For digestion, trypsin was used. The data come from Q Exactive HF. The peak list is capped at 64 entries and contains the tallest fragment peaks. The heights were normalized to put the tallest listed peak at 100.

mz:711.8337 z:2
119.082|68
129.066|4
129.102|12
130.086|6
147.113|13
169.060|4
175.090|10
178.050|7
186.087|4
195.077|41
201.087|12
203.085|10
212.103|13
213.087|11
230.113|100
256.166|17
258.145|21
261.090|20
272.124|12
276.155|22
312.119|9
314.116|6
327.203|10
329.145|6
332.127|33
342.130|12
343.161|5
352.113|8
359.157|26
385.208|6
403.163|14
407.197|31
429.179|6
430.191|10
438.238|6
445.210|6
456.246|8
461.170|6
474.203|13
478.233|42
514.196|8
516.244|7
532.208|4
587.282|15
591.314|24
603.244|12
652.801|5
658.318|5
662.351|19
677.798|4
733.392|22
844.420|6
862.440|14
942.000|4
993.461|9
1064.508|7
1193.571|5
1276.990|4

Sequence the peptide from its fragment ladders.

Charge 2+ and m/z 711.8337 put the neutral mass of the precursor at 1421.653 Da.

y series (read from the C-terminus; start 19.018, water plus a proton):
y1 147.113: +128.095 = K
y2 276.155: +129.042 = E
y3 407.197: +131.042 = M
y4 478.233: +71.036 = A
y5 591.314: +113.081 = L/I
y6 662.351: +71.037 = A
y7 733.392: +71.041 = A
y8 862.440: +129.048 = E
y9 993.461: +131.021 = M
y10 1064.508: +71.047 = A
From: last y ion; to: whole peptide (MH+); difference: 358.15 = an unresolved gap

b ladder (N-terminus first), start = proton (1.007):
b2 230.113: +229.106 = a gap (could be Q + T, in either order)
b3 359.157: +129.044 = E
b4 430.191: +71.034 = A

So far the sequence reads <gap 229.106>EAMEAALAMEK, with masses in place of the unread parts. Leu and Ile weigh the same, so both are written L.

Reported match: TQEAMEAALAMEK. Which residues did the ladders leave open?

TQ accounts for the 229.106 gap (calc. 229.106).
Calculated mass 1421.653 Da; observed 1421.653 Da.

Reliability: 0.99
Peak assignments:
y1-H2O: 129.102
y1-NH3: 130.086
y1: 147.113
internal-AM-CO: 175.090
internal-EA: 201.087
internal-AM: 203.085
b2-H2O: 212.103
b2-NH3: 213.087
b2: 230.113
internal-AAL: 256.166
y2-H2O: 258.145
internal-ME: 261.090
internal-EAA: 272.124
y2: 276.155
internal-EAM-H2O: 314.116
internal-AALA: 327.203
internal-QEA: 329.145
internal-EAM: 332.127
b3-NH3: 342.130
b3: 359.157
internal-EAAL: 385.208
internal-AMEA: 403.163
y3: 407.197
b4: 430.191
internal-LAME: 445.210
internal-EAME: 461.170
y4: 478.233
y5: 591.314
y12-NH3^2: 652.801
y6: 662.351
y7: 733.392
y8-H2O: 844.420
y8: 862.440
y9: 993.461
y10: 1064.508
y11: 1193.571